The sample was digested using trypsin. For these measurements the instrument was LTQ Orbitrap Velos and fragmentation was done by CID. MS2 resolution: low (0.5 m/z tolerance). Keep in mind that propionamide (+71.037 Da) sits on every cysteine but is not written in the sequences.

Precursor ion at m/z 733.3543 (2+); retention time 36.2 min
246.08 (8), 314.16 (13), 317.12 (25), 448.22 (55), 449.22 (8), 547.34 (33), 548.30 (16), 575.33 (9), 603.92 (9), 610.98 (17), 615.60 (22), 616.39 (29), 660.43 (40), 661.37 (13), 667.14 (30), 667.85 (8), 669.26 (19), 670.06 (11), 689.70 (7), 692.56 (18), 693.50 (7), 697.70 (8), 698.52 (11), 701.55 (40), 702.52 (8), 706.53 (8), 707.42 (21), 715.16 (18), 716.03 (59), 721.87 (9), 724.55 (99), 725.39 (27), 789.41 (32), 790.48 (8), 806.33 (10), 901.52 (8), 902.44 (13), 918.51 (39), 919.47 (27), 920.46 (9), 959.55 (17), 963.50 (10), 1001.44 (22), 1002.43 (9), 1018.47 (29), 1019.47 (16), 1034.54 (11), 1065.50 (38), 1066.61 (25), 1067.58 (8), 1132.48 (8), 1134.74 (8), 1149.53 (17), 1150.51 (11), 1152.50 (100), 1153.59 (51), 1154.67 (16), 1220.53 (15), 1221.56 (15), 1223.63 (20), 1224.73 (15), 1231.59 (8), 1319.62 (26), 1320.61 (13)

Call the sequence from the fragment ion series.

Converting the precursor at m/z 733.3543 (2+) to neutral mass gives 1464.694 Da.

y series, reading in from the C-terminus, initial value water plus a proton (19.018):
y2 246.08: +227.06 = possibly A + R, or K/Q + V, or L/I + N
y3 317.12: +71.04 = A
y4 448.22: +131.10 = M
y5 547.34: +99.12 = V
y6 660.43: +113.09 = L/I
y7 789.41: +128.98 = E
y8 918.51: +129.10 = E
y9 1065.50: +146.99 = a gap consistent with F, or M(+15.99)
y10 1152.50: +87.00 = S
y11 1223.63: +71.13 = A
Gap between the last y ion and the whole peptide (MH+): 242.07 = possibly E + L/I, or K/Q + N

b series from the N-terminal end, starting value H+ (1.007):
b? 314.16: +313.15 = a gap (residues unknown)
b? 806.33: +492.17 = a gap (residues unknown)
b? 1018.47: +212.14 = possibly D + P, or L/I + V
b? 1149.53: +131.06 = M
b? 1220.53: +71.00 = A
b? 1319.62: +99.09 = V
MH+ minus water minus the last b ion: 128.07 = K/Q

That gives <242.07>AS<146.99>EELVMAV(K/Q); these steps do not settle the rest. Mass does not tell L from I, so L stands for either.

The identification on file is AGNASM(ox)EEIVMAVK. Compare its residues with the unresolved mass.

242.07 Da is AGN, whose residues add up to 242.102.
146.99 Da is M(ox), whose residues add up to 147.035.
Whole peptide: calculated 1464.695 Da, measured 1464.694.

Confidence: very high, 99%
Labelled peaks: {"246.08": "y2", "314.16": "b4", "317.12": "y3", "448.22": "y4", "449.22": "y4 13C", "547.34": "y5", "660.43": "y6", "661.37": "y6 13C", "669.26": "y12++", "724.55": "parent-H2O++", "789.41": "y7", "790.48": "y7 13C", "806.33": "b8", "902.44": "b9-NH3", "918.51": "y8", "1001.44": "b10-NH3", "1002.43": "b10-NH3 13C", "1018.47": "b10", "1019.47": "b10 13C", "1065.50": "y9", "1066.61": "y9 13C", "1132.48": "b11-NH3", "1149.53": "b11", "1150.51": "b11 13C", "1152.50": "y10", "1153.59": "y10 13C", "1220.53": "b12", "1223.63": "y11", "1224.73": "y11 13C", "1319.62": "b13"}